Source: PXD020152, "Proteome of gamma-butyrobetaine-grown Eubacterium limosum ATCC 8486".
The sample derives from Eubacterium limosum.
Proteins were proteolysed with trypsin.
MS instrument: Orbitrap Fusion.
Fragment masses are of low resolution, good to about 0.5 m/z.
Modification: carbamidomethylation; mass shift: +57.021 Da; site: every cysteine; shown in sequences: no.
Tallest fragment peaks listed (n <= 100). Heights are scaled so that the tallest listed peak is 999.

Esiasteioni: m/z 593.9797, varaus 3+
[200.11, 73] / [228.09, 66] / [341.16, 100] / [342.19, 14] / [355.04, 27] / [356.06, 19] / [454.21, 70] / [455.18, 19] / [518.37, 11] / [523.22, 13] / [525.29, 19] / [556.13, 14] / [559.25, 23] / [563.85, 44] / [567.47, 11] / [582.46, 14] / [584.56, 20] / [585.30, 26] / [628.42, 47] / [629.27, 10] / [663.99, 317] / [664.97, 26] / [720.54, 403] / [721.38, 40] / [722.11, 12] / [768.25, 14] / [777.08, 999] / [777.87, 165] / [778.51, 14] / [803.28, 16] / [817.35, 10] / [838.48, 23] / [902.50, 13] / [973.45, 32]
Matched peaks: 628.42 [y11(2+)] | 663.99 [y12(2+) +A] | 720.54 [y13(2+) +I] | 777.08 [y14(2+) +L] | 228.09 [b2 +NI] | 341.16 [b3 +L] | 454.21 [b4 +I] | 525.29 [b5 +A] | 200.11 [a2] | 455.18 [b4+i]
Top candidate: NILIAEN[+0.9840]GSVLEVDHR, 0.40
Neutral mass: 1778.917 Da